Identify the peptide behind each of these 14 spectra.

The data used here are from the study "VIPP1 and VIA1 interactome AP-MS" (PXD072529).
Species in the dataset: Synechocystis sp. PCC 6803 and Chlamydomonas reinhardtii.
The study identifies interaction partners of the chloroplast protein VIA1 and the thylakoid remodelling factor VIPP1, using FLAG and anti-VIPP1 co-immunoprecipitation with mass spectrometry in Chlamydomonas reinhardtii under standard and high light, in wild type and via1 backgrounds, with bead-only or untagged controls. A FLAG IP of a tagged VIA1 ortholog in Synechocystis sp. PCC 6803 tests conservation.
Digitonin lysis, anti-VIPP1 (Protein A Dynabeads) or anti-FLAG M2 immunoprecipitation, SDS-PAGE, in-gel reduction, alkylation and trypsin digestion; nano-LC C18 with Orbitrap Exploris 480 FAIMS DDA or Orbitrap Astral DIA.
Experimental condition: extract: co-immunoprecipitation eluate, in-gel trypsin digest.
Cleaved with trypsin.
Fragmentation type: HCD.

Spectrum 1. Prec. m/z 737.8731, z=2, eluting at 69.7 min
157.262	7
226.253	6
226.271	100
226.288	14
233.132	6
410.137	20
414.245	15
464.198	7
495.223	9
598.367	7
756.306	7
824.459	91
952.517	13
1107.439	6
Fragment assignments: y4 414.25; y6 598.37; y8 824.46; y9 952.52; b3 410.14
Peptide: FDM(+15.99)LQPEAIPAAR [90%]

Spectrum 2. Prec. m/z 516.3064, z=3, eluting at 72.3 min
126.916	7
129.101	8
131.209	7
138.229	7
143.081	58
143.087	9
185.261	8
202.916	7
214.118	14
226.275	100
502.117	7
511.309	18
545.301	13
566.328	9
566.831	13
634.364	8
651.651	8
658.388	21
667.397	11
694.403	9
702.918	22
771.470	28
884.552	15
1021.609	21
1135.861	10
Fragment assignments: y6 545.30; y7 658.39; y8 771.47; y9 884.55; y10 1021.61; y10++ 511.31; y13++ 667.40; y14++ 702.92; b2 143.08; b3 214.12; y1-H2O 129.10; y11-NH3++ 566.83; y14-NH3++ 694.40
Peptide: AAAALQHLLLGNAGVK [90%]

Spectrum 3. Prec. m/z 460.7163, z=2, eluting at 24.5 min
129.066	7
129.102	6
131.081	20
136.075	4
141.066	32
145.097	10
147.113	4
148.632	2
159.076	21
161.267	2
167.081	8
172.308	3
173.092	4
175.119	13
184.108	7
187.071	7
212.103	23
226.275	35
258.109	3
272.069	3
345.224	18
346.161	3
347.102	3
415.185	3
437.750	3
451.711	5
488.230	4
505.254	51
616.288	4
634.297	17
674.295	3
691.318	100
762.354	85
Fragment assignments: y1 175.12; y3 345.22; y4 505.25; y5 634.30; y6 691.32; y6++ 346.16; y7 762.35; b2 159.08; y4-NH3 488.23; y5-H2O 616.29; y6-NH3 674.30; b2-H2O 141.07; b3-H2O 212.10; a2 131.08; p-H2O++ 451.71; int(AG) 129.07; int(TA-CO) 145.10; int(TA) 173.09; int(GE) 187.07; int(AGE) 258.11; int(GEC(+57.02)) 347.10
Peptide: GTAGEC(+57.02)GLR [99%]

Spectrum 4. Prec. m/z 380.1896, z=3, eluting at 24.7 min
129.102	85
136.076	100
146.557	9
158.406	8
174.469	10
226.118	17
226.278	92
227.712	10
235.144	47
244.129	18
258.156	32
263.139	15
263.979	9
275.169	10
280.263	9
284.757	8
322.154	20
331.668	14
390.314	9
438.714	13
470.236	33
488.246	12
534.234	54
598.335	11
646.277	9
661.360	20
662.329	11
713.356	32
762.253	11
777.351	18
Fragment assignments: y2 322.15; y4 534.23; y5 662.33; y5++ 331.67; y6 777.35; y7++ 438.71; b2 263.14; y2-CH4SO 258.16; y4-CH4SO 470.24; y5-CH4SO 598.34; y6-CH4SO 713.36; a2 235.14; imm Y 136.08
Peptide: VYVDKPDM(+15.99)R [99%]

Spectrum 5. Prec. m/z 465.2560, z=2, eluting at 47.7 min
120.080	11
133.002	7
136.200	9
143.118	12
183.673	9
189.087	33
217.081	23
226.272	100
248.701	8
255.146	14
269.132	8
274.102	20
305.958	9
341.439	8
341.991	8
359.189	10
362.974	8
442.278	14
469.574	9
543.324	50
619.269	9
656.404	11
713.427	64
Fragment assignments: y4 442.28; y5 543.32; y6 656.40; y7 713.43; b2 217.08; b3 274.10; y2-NH3 255.15; a2 189.09
Peptide: SEGITGLPR [99%]

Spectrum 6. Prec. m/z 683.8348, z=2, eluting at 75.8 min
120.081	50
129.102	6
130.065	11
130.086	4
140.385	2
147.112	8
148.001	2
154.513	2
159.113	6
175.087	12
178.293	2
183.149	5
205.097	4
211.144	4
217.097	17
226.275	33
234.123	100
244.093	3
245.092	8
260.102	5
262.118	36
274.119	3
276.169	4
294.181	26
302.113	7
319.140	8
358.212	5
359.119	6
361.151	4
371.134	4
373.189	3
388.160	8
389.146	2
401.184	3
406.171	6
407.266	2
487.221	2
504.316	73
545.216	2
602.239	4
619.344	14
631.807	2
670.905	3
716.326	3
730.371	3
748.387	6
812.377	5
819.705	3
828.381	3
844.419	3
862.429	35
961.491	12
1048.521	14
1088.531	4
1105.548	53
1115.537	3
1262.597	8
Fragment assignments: y1 147.11; y2 294.18; y3 407.27; y4 504.32; y5 619.34; y6 748.39; y7 862.43; y8 961.49; y9 1048.52; y10 1105.55; b2 262.12; b3 319.14; b4 406.17; y1-H2O 129.10; y1-NH3 130.09; y2-H2O 276.17; y6-H2O 730.37; y7-H2O 844.42; y10-NH3 1088.53; b2-NH3 245.09; b3-NH3 302.11; b4-H2O 388.16; b4-NH3 389.15; a2 234.12; int(PI-CO) 183.15; int(FG) 205.10; int(PI) 211.14; int(NE) 244.09; int(PIF) 358.21; int(NED) 359.12; imm F 120.08
Peptide: NFGSVNEDPIFK [99%]

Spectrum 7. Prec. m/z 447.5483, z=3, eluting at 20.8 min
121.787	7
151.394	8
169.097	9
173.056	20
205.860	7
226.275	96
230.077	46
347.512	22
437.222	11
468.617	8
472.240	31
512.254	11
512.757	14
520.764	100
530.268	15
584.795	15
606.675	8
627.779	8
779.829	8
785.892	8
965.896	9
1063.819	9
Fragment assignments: y6 530.27; y10++ 472.24; y11++ 520.76; y13++ 584.80; b2 173.06; b3 230.08; y6-H2O 512.25; int(AP) 169.10
Peptide: DGGAPAGERPSGGGR [90%]

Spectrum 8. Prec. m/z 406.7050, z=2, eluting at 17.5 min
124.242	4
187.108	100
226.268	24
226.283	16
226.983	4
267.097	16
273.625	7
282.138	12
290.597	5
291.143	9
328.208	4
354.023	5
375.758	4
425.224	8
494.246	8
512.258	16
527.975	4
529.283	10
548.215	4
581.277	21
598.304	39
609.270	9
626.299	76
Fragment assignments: y2 187.11; b4 425.22; b5 512.26; b6 626.30; y6-H2O 581.28; b5-H2O 494.25; b6-NH3 609.27; a6 598.30
Peptide: RGPNSNPA [90%]

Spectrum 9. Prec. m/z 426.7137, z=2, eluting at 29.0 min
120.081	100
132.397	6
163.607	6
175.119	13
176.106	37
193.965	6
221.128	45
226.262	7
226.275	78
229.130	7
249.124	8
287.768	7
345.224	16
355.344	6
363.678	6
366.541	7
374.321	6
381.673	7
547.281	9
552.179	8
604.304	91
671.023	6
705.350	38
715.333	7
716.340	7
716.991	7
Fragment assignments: y1 175.12; y3 345.22; y5 547.28; y6 604.30; y7 705.35; b2 249.12; y2-NH3 229.13; a2 221.13; imm F 120.08
Peptide: FTGSDVAR [99%]

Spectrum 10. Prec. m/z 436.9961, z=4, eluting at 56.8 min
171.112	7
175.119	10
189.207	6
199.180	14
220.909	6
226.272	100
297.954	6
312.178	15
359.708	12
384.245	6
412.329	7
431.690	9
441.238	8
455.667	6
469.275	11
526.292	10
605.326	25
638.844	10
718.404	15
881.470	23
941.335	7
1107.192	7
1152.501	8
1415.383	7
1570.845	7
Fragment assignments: y1 175.12; y2 312.18; y5 605.33; y6 718.40; y6++ 359.71; y7 881.47; y7++ 441.24; y9++ 526.29; y12++ 638.84; b5 469.28; b16 1570.85; a2 199.18; int(AV) 171.11
Peptide: LLAGNPGAAVYLGHVHR [90%]

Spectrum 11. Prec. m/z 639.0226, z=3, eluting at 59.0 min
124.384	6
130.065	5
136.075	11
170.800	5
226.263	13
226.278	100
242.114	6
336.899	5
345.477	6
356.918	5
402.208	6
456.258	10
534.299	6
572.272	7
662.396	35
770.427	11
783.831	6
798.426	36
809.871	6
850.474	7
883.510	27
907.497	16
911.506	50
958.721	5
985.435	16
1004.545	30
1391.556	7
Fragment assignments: y6 662.40; y8 850.47; y9 907.50; y10 1004.55; b4 402.21; b7 798.43; b8 911.51; b8++ 456.26; a7 770.43; a8 883.51; int(PGS) 242.11
Peptide: ASSRPLWLPGSTPPAHLK [90%]

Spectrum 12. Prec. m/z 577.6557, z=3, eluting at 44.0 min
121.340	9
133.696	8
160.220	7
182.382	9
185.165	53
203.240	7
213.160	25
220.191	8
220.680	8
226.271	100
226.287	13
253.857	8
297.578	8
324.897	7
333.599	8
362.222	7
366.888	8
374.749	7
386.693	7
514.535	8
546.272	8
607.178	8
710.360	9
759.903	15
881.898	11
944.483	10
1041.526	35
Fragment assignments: y8 944.48; y9 1041.53; y12++ 710.36; y13++ 759.90; b2 213.16; a2 185.17
Peptide: VLVLQHPGQINQQEK [90%]

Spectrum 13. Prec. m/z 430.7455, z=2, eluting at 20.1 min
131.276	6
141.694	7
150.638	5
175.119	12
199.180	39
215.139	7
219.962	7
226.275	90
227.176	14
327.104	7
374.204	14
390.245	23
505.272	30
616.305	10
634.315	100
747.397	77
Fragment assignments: y1 175.12; y3 390.25; y4 505.27; y5 634.32; y6 747.40; y6++ 374.20; b2 227.18; y5-H2O 616.31; a2 199.18
Peptide: ILEDSKR [99%]

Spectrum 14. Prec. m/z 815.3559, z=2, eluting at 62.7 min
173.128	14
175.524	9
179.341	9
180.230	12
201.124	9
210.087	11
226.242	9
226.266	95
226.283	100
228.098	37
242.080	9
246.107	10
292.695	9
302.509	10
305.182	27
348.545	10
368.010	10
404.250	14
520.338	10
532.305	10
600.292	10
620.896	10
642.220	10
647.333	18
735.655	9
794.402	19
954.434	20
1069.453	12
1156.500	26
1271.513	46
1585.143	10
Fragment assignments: y3 305.18; y4 404.25; y5 532.31; y6 647.33; y7 794.40; y8 954.43; y9 1069.45; y10 1156.50; y11 1271.51; b3 246.11; b3-H2O 228.10
Peptide: GTSLDSDC(+57.02)FDQVGTK [99%]